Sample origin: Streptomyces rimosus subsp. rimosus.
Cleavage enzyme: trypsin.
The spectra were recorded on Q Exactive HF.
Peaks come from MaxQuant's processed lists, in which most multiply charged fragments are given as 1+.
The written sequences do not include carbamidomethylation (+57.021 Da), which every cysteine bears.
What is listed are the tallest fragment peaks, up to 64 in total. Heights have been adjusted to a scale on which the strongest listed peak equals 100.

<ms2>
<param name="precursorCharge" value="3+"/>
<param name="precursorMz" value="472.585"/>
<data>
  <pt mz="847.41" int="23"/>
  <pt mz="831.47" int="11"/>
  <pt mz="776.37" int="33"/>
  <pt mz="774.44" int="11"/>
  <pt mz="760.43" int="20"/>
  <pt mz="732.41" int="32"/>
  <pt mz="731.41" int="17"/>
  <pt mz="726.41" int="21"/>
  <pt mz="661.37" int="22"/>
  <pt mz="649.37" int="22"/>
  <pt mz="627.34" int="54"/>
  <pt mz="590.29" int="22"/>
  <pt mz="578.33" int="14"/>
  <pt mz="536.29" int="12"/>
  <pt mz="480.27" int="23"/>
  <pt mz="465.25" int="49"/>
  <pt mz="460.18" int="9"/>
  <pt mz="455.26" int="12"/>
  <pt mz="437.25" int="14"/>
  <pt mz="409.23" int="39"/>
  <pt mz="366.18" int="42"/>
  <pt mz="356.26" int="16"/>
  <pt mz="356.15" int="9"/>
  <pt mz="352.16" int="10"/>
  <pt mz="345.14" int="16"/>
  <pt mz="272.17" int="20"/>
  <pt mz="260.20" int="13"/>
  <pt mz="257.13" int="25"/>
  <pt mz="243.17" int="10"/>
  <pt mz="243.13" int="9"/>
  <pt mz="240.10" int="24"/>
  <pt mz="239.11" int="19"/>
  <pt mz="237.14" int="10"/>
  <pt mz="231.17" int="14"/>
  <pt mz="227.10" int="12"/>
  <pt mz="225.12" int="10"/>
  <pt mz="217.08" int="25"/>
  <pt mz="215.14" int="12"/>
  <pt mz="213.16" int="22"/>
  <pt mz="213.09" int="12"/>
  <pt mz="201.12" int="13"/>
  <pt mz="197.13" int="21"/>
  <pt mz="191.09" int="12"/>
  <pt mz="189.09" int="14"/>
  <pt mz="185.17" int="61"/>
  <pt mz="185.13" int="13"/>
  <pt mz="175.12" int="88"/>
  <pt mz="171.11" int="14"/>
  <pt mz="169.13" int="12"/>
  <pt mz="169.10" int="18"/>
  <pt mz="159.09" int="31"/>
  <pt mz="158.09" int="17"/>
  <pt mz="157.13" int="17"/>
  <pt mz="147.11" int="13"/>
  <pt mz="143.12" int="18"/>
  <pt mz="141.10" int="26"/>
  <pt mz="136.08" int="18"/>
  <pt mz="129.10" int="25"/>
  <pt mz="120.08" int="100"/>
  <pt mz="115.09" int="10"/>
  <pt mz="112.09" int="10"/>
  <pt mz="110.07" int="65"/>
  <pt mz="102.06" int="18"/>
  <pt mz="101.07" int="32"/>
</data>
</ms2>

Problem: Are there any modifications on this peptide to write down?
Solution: The answer is no.

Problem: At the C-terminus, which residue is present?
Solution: R (arginine).

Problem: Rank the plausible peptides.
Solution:
- VLEGSGFVFAPHR 0.99

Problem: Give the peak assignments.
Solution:
mz,ion
175.12,y1
409.23,y3
480.27,y4
627.34,y5
726.41,y6
213.16,b2
158.09,y1-NH3
185.17,a2
465.25,int. FVFA
102.06,imm. E
110.07,imm. H
112.09,imm. R-NH3
120.08,imm. F

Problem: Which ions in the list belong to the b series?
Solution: b2.

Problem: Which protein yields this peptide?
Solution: Serine protease (SRIMR7_17785, A0ABY3Z2N2), residues 217 to 229.

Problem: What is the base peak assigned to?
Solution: You are looking at imm. F at m/z 120.08, which corresponds to the immonium ion of phenylalanine.